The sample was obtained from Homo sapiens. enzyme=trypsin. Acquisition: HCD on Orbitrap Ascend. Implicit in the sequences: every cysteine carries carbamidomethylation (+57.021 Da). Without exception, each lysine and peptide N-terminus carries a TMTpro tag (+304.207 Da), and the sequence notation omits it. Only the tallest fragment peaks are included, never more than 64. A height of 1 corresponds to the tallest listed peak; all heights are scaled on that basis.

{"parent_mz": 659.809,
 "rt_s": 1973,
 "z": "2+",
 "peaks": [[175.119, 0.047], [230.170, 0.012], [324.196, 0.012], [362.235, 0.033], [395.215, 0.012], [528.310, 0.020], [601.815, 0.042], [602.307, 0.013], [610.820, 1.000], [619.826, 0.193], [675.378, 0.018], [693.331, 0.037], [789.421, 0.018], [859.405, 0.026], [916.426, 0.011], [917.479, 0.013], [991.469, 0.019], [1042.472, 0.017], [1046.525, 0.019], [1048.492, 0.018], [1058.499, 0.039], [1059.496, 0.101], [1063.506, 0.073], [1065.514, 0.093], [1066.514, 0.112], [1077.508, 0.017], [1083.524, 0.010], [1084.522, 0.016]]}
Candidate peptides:
#1 GPS[+79.9663]FNQER (0.99)
Chemical formula: C47[13C]7H85N14[15N]2O20P | Bonds covered: 3 of 7 | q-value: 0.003 | Protein: Protein PRRC2C (PRRC2C, Q9Y520) | Taxon: Homo sapiens | Order not shown by the fragments: P2-S3, F4-E7
Fragment matches: 175.119 = y1, 693.331 = y5, 362.235 = b1, 859.405 = y7-98, 528.310 = b3-98, 675.378 = b4-98, 789.421 = b5-98, 917.479 = b6-98, 1046.525 = b7-98, 610.820 = prec-98^2+